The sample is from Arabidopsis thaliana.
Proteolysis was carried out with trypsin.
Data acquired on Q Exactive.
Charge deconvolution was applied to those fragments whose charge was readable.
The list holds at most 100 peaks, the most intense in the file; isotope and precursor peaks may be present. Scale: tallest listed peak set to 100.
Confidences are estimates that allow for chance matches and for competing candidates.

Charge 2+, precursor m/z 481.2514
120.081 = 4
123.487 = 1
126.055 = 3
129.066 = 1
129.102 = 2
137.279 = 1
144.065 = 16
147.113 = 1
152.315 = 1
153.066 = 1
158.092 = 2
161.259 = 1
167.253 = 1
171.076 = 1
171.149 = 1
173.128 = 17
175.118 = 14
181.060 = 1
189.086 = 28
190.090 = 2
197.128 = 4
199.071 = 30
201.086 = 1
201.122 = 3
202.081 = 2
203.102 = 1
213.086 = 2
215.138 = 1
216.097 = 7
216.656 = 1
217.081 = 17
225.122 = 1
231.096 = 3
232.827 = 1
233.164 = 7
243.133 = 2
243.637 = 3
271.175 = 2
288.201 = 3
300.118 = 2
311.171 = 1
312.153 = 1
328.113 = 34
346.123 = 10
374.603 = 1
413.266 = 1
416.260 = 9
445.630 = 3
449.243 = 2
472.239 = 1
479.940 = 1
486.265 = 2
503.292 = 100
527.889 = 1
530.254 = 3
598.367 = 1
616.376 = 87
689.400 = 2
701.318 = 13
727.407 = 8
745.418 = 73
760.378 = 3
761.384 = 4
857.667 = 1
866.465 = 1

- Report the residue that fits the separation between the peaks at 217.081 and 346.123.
  They sit 129.042 apart, and that matches glutamate (E) (residue mass 129.043).

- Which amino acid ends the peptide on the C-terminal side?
  That is arginine (R).

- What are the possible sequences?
  DTEISQLR (secure)

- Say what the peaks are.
  158.092 = y1-NH3+, 173.128 = int. IS-CO, 175.118 = y1+, 189.086 = a2+, 190.090 = a2+ 13C, 199.071 = b2-H2O+, 201.122 = int. IS, 203.102 = int. TE-CO, 213.086 = int. TE-H2O, 215.138 = int. EI-CO, 216.097 = int. SQ, 217.081 = b2+, 225.122 = int. EI-H2O, 231.096 = int. TE, 243.133 = int. EI, 243.637 = y4-NH3++, 271.175 = y2-NH3+, 288.201 = y2+, 328.113 = b3-H2O+, 346.123 = b3+, 416.260 = y3+, 486.265 = y4-NH3+, 503.292 = y4+, 598.367 = y5-H2O+, 616.376 = y5+, 727.407 = y6-H2O+, 745.418 = y6+